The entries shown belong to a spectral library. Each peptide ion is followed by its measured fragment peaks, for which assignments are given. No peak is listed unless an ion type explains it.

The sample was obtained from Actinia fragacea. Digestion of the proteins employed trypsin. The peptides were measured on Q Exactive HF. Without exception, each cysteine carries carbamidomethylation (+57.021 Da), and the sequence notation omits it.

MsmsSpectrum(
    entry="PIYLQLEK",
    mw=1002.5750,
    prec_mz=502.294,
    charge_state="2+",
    peak_list={101.071: (16, "imm(Q)"), 102.055: (6, "imm(E)"), 129.102: (25, "y1-H2O"), 130.086: (12, "y1-NH3"), 136.075: (14, "imm(Y)"), 147.112: (28, "y1"), 183.149: (100, "a2"), 211.143: (29, "b2"), 258.144: (10, "y2-H2O"), 276.154: (9, "y2"), 355.233: (4, "LQL internal"), 374.206: (9, "b3"), 389.238: (16, "y3"), 405.212: (24, "YLQ internal"), 499.285: (5, "y4-H2O"), 500.269: (7, "y4-NH3"), 517.296: (11, "y4"), 630.380: (13, "y5"), 793.442: (45, "y6"), 906.526: (16, "y7")}
)
Certainty: 0.99

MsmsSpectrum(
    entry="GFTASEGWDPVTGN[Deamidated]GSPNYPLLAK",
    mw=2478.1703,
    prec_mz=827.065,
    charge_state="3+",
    peak_list={120.081: (53, "imm(F)"), 129.102: (38, "y1-H2O"), 136.075: (24, "imm(Y)"), 145.060: (12, "GS internal"), 147.112: (30, "y1"), 159.076: (13, "AS internal"), 159.091: (15, "imm(W)"), 169.133: (26, "PV-CO internal"), 177.102: (25, "a2"), 197.128: (17, "PV internal"), 201.123: (15, "y2-NH3"), 205.096: (24, "b2"), 211.143: (10, "PL internal"), 212.103: (15, "PN internal"), 213.086: (11, "DP internal"), 218.149: (24, "y2"), 280.164: (10, "PVT-H2O internal"), 288.133: (26, "b3-H2O"), 298.175: (15, "PVT internal"), 306.144: (23, "b3"), 312.154: (12, "DPV internal"), 331.233: (13, "y3"), 359.172: (18, "b4-H2O"), 375.165: (12, "PNY internal"), 377.178: (14, "b4"), 458.266: (44, "y8^2"), 521.289: (13, "y10-H2O^2"), 541.369: (79, "y5"), 585.301: (10, "PNYPL internal"), 704.431: (23, "y6"), 764.899: (14, "y15^2"), 818.475: (18, "y7"), 836.350: (10, "b8"), 915.526: (100, "y8"), 933.367: (13, "b9-H2O"), 951.380: (16, "b9"), 1002.563: (19, "y9"), 1059.582: (20, "y10"), 1147.498: (14, "b11"), 1174.611: (21, "y11"), 1231.628: (43, "y12"), 1332.680: (47, "y13")}
)
Certainty: 0.99

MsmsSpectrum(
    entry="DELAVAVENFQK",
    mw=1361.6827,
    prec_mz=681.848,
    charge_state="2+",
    peak_list={101.071: (13, "imm(Q)"), 102.055: (12, "imm(E)"), 120.081: (54, "imm(F)"), 129.102: (48, "y1-H2O"), 130.086: (13, "y1-NH3"), 143.117: (14, "AV-CO internal"), 147.112: (30, "y1"), 171.113: (17, "AV internal"), 185.128: (15, "LA internal"), 215.138: (25, "EL-CO internal"), 217.081: (31, "a2"), 243.133: (8, "EL internal"), 245.076: (100, "b2"), 258.144: (10, "y2-NH3"), 275.171: (9, "y2"), 330.164: (10, "a3"), 340.149: (7, "b3-H2O"), 358.159: (79, "b3"), 422.238: (9, "y3"), 429.196: (44, "b4"), 536.281: (18, "y4"), 665.324: (20, "y5"), 764.391: (29, "y6"), 818.401: (7, "y7-NH3"), 835.428: (76, "y7"), 934.496: (42, "y8"), 1005.533: (28, "y9")}
)
Certainty: 0.99